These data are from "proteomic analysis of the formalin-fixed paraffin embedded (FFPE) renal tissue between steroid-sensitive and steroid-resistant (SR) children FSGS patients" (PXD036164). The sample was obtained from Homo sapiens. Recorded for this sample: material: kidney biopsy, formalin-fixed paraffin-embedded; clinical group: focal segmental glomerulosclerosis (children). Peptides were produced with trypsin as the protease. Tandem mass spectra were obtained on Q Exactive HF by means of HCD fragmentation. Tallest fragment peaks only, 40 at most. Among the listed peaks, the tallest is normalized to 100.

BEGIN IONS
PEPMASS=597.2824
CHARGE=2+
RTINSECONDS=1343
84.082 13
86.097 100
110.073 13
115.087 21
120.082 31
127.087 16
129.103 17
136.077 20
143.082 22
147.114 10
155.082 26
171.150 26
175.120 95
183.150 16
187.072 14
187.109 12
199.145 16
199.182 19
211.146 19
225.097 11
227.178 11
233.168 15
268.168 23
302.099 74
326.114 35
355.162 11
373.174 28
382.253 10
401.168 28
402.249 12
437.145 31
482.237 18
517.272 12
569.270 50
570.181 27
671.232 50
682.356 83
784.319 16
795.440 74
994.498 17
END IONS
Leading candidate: AAGPLLTDEC[+47.9847]R
Conf.: fairly confident, 90%
Precursor error: +9.1 ppm | Cleavages seen: 6 of 10 | Source protein: ADP-ribose glycohydrolase MACROD1 (MACROD1, Q9BQ69) | Species: Homo sapiens
Fragment matches: 86.097 imm. L/I; 115.087 a2; 143.082 b2; 175.120 y1; 268.168 int(GPL); 326.114 y2; 437.145 y3-H2O; 570.181 y4; 671.232 y5; 784.319 y6